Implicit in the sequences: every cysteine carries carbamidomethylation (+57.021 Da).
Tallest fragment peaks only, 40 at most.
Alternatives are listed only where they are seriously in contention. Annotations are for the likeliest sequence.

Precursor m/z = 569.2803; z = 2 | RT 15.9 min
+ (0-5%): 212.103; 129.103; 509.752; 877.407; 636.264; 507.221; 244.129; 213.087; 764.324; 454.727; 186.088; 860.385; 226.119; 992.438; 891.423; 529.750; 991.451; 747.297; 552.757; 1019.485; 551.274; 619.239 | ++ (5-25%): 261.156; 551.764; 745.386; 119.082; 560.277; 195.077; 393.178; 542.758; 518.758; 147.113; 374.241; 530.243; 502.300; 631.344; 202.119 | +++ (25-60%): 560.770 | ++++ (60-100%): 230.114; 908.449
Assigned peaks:
y1 +K	147.113
y2 +N	261.156
y3 +I	374.241
y4 +Q	502.300
y5 +E	631.344
y6 +N	745.386
y7 +Y	908.449
y7(2+)	454.727
y8(2+) +Q	518.758
b2 +TQ	230.114
b3 +Y	393.178
b4 +N	507.221
b5 +E	636.264
b6 +Q	764.324
b7 +I	877.407
b8 +N	991.451
y1-H2O	129.103
y2-NH3	244.129
y7-NH3	891.423
y8-NH3	1019.485
y8-H2O(2+)	509.752
b2-H2O	212.103
b2-NH3	213.087
b5-NH3	619.239
b6-NH3	747.297
b7-NH3	860.385
a2	202.119
precursor-H2O(2+)	560.277
precursor-NH3(2+)	560.770
Peptide: TQYNEQINK, probability 99%
Mods: none | Molecular formula: C48H76N14O18 | Error: -0.1 ppm | Bond coverage: 8 of 8 | Neutral mass: 1136.546 Da

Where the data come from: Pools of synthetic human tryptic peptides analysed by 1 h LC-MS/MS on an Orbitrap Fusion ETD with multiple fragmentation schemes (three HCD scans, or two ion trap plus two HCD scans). Ion dissociation was performed by HCD. The peptides are synthetic standards.